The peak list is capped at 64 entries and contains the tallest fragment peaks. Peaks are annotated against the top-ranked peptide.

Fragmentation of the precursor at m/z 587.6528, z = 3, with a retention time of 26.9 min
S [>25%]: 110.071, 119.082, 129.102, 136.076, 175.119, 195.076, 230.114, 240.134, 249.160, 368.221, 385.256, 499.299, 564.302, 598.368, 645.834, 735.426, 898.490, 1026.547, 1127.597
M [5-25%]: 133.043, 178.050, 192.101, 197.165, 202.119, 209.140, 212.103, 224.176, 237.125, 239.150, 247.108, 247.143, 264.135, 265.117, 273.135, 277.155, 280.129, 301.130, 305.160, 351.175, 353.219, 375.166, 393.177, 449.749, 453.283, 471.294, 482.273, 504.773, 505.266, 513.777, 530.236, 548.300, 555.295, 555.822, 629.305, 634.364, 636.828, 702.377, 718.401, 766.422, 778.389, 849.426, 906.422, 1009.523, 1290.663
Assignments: y(1) at 175.12, y(3) at 385.26, y(4) at 499.30, y(5) at 598.37, y(6) at 735.43, y(6)++ at 368.22, y(7) at 898.49, y(7)++ at 449.75, y(8) at 1026.55, y(9) at 1127.60, y(9)++ at 564.30, y(10) at 1290.66, y(10)++ at 645.83, y(11)++ at 702.38, y(12)++ at 766.42, b(2) at 230.11, b(4) at 471.29, y(4)-NH3 at 482.27, y(6)-NH3 at 718.40, y(8)-NH3 at 1009.52, y(8)-NH3++ at 505.27, y(9)-H2O++ at 555.30, y(10)-H2O++ at 636.83, b(2)-H2O at 212.10, b(4)-H2O at 453.28, a(2) at 202.12, internal YT-CO at 237.13, internal YT-H2O at 247.11, internal LY-CO at 249.16, internal YT at 265.12, internal YH-CO at 273.14, internal LY at 277.16, internal YH at 301.13, internal HVN at 351.18, internal YTQ-H2O at 375.17, internal YTQ at 393.18, internal TQYH at 530.24, immonium H at 110.07, immonium Y at 136.08
Plausible peptides:
  TQKLYTQYHVNPLR, 99%
Modified residues: none | Precursor error: -0.2 ppm | Matched intensity: 72% | Cleavages seen: 11 of 13 | Observed mass: 1759.937 Da | Order taken from the database: T1-Q2, P12-L13

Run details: The sample: run type: standard. The method of fragmentation was HCD. These are synthetic peptides, not a digest.